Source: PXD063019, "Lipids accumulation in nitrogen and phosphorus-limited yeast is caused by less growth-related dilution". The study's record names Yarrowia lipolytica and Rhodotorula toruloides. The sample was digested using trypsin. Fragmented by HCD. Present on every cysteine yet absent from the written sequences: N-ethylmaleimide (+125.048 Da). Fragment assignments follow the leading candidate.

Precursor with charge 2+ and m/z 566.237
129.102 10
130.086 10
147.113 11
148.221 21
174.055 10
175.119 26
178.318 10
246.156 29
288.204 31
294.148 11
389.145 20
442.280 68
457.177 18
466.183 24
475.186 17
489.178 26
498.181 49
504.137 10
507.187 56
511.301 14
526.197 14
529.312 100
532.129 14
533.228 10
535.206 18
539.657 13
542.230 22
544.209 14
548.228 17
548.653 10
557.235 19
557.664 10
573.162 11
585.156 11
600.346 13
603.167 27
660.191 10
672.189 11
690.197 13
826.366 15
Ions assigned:
ion	m/z
y1	175.119
y2	246.156
y4	442.280
y5	529.312
y6	600.346
y8	826.366
b5	532.129
b6	603.167
b7	690.197
y5-H2O	511.301
b6-H2O	585.156
b7-H2O	672.189
a5	504.137
precursor-H2O^2+	557.235
Best candidate: SSMSDASPVAR and an aluminium ion in place of three protons (+23.958 Da), position not fixed by the fragments
Probability: 0.90